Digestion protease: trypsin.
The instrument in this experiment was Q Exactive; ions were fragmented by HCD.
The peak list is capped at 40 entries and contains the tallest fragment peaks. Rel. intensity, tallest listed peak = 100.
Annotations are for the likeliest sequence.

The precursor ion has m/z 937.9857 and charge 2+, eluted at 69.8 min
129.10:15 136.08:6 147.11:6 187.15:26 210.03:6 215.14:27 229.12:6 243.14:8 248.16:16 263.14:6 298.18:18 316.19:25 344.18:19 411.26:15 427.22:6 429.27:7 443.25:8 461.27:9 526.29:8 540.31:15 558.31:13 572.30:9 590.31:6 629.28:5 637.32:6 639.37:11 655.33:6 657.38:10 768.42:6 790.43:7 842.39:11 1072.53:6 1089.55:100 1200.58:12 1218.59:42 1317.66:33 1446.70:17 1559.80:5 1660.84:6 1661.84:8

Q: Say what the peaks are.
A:
248.16 → y2
461.27 → y4
590.31 → y5
790.43 → y7
1089.55 → y10
1218.59 → y11
1317.66 → y12
1446.70 → y13
1559.80 → y14
1660.84 → y15
215.14 → b2
316.19 → b3
429.27 → b4
558.31 → b5
657.38 → b6
1072.53 → y10-NH3
1200.58 → y11-H2O
298.18 → b3-H2O
411.26 → b4-H2O
540.31 → b5-H2O
639.37 → b6-H2O
768.42 → b7-H2O
187.15 → a2
229.12 → internal-EV
243.14 → internal-LE
344.18 → internal-TLE
443.25 → internal-TLEV
629.28 → internal-PSDSIE
1661.84 → y15 13C

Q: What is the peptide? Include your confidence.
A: {"TITLEVEPSDSIENVKT": "99%"}

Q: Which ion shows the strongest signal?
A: That peak, m/z 1089.55, is y10: the last 10 residues (PSDSIENVKT), charge 1+.

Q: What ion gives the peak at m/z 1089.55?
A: The peak at m/z 1089.55 is the ion y10, which here means the last 10 residues (PSDSIENVKT), charge 1+.